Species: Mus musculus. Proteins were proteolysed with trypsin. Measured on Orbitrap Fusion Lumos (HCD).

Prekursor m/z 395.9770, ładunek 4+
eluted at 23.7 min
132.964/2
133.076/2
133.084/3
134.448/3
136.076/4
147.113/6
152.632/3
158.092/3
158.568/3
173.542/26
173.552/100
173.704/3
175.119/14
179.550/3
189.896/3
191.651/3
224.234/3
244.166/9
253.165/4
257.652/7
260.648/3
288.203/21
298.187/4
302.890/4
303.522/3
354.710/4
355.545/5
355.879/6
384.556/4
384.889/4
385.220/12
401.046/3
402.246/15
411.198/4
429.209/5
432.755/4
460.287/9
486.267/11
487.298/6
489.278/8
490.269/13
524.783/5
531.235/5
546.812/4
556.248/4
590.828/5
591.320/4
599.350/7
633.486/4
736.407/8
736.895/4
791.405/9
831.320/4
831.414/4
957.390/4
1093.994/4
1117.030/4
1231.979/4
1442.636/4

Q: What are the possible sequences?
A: LRDTLHKDLSNIR
Estimated probability: 0.99

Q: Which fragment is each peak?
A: 288.203 y2 | 402.246 y3 | 175.119 y1 | 490.269 b8 2+ | 385.220 b3 | 486.267 b4 | 736.407 b6 | 489.278 y4 | 599.350 b5 | 432.755 b7 2+ | 546.812 b9 2+ | 253.165 b2-NH3 | 158.092 y1-NH3

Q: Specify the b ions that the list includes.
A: b3, b4, b5, b6, b7, b8 and b9.

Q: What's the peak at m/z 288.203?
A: Identity of m/z 288.203: y2 - the last 2 residues (IR), charge 1+.

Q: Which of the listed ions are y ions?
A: y1, y2, y3 and y4.